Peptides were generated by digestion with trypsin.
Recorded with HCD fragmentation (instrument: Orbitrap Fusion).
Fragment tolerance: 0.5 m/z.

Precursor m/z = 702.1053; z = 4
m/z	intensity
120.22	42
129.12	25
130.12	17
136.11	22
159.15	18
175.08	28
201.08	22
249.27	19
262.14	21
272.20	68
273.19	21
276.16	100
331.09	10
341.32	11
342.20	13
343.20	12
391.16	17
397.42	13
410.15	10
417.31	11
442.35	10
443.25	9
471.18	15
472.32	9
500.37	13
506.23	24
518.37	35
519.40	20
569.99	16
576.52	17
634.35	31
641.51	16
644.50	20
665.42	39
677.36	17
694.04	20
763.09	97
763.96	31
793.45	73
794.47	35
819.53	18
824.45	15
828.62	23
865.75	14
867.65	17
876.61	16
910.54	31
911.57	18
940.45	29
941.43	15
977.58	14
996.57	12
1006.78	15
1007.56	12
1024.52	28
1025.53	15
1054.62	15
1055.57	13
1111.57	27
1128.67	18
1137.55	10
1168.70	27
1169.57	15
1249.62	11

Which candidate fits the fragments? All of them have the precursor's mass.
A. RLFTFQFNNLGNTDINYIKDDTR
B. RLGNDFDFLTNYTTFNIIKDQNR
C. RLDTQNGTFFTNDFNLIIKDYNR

Selected: A, RLFTFQFNNLGNTDINYIKDDTR. Totals of matched b and y ions: 24 for A, 7 for B and 6 for C.

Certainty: very strong, 99%
Peak assignments:
175.08	y1 +R
276.16	y2 +T
391.16	y3 +D
506.23	y4 +D
634.35	y5 +K
910.54	y7 +YI
1024.52	y8 +N
1137.55	y9 +I
677.36	y11(2+) +TD
763.09	y13(2+) +GN
819.53	y14(2+) +L
876.61	y15(2+) +N
417.31	b3 +RLF
518.37	b4 +T
665.42	b5 +F
793.45	b6 +Q
397.42	b6(2+)
940.45	b7 +F
1054.62	b8 +N
1168.70	b9 +N
641.51	b10(2+) +L
500.37	b4-H2O
129.12	a1
120.22	imm(F)
136.11	imm(Y)
794.47	b6 13C
911.57	y7 13C
941.43	b7 13C
1025.53	y8 13C
1055.57	b8 13C
1169.57	b9 13C